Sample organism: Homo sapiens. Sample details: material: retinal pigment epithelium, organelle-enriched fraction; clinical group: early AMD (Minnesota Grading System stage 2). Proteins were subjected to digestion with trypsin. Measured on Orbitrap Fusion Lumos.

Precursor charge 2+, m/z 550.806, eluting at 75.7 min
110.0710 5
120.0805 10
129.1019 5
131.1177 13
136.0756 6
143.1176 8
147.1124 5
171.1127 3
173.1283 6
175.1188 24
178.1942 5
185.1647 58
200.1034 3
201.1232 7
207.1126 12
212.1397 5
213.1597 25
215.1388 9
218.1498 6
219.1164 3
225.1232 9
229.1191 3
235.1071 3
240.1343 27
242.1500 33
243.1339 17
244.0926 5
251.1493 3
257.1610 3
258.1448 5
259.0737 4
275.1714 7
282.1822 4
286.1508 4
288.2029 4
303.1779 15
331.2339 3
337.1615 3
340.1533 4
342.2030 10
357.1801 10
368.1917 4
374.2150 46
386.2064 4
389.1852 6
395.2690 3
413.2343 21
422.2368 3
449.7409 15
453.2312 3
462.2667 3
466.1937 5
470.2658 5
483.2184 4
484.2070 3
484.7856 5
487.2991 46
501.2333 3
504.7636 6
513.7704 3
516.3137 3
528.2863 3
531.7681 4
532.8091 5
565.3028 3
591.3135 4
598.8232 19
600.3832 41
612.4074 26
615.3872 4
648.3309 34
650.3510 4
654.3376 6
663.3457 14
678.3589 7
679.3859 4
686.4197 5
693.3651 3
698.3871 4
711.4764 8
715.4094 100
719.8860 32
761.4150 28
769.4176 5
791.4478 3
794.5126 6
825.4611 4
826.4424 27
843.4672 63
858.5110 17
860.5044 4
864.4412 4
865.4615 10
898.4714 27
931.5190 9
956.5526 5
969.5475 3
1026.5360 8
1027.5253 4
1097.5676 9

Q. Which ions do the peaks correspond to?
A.
  175.1188 y1
  240.1343 b3-H2O
  258.1448 b3
  286.1508 y2-NH3
  303.1779 y2
  342.2030 int. DLL
  357.1801 int. LQD
  368.1917 b4-H2O
  374.2150 y3
  386.2064 b4
  413.2343 y7-H2O 2+
  422.2368 y7 2+
  483.2184 b5-H2O
  484.2070 b5-NH3
  487.2991 y4
  501.2333 b5
  600.3832 y5
  698.3871 y6-NH3
  715.4094 y6
  825.4611 y7-H2O
  826.4424 y7-NH3
  843.4672 y7
  956.5526 y8

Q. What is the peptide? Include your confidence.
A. GSLQDLLAQR (near certain)
Likely interfering peptide: LVLEVAQHLGESTVR (3+, m/z 550.98): b2 213.1597, y4 462.2667, y5 591.3135, y6 648.3309, y7 761.4150, y8 898.4714, y9 1026.5360, y10 1097.5676